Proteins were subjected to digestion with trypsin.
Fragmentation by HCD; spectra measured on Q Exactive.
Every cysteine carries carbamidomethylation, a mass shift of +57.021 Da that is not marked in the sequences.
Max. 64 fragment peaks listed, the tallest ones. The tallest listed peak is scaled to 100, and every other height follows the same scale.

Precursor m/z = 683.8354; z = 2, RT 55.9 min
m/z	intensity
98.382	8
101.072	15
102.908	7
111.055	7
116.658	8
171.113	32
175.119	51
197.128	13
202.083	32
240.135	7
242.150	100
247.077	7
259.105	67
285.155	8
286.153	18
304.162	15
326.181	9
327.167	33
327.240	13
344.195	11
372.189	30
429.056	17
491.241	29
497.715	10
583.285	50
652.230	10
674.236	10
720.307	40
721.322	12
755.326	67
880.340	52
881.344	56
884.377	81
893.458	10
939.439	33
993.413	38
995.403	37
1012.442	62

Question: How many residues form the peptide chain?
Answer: The peptide has 13 residues.

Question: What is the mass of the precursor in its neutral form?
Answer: A neutral mass of 1365.656 Da follows from (m/z − 1.00728) × 2.

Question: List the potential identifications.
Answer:
* LGALQEGDSGTYR (very strong, 99%)

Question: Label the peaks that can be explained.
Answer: 101.072 = imm(Q); 171.113 = b2; 175.119 = y1; 242.150 = b3; 497.715 = y9-H2O++; 583.285 = y5; 884.377 = y8; 995.403 = y9-NH3; 1012.442 = y9

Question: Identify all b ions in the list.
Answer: b2 and b3.

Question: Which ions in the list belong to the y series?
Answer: y1, y5, y8 and y9.

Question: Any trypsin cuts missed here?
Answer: None.

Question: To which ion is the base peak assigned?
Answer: That's b3 at m/z 242.150, in other words the first 3 residues (LGA), charge 1+.